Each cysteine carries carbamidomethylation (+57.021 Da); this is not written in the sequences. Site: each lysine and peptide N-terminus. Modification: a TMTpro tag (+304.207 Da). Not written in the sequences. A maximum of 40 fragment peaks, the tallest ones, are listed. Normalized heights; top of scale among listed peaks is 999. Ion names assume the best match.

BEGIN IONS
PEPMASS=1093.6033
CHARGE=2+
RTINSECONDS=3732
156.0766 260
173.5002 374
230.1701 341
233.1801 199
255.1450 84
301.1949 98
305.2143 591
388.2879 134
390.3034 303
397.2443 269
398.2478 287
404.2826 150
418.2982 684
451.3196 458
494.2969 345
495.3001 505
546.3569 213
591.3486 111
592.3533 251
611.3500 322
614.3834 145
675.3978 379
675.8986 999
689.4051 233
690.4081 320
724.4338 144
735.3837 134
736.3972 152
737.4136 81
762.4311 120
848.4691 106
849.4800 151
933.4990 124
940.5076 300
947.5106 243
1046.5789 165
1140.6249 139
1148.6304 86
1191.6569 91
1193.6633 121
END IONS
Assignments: 451.3196 y1 +K, 611.3500 y2 +C, 724.4338 y3 +L, 940.5076 y5 +SE, 1140.6249 y7 +TV, 418.2982 b1 +L, 546.3569 b2 +Q, 675.3978 b3 +E, 762.4311 b4 +S, 947.5106 b6 +GQ, 1046.5789 b7 +V, 390.3034 a1, 305.2143 cleaved tag
Ranked matches:
#1 LQESGQVTVSELCK | 0.99
Modifications: only the fixed ones
Chemical formula: C81[13C]14H162N20[15N]4O31S
Theoretical neutral mass: 2185.1910 Da
Explained intensity: 40%
Cleavages seen: 10 of 13
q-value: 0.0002
Organism: Rattus norvegicus

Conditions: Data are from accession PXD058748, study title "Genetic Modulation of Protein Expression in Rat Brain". This one is from Rattus norvegicus. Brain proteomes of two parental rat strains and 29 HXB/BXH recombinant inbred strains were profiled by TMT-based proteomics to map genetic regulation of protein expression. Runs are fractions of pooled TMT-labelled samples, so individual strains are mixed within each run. Experimental condition: material: whole brain. The protease used was trypsin. Mass spectrometer Orbitrap Fusion, fragmentation HCD.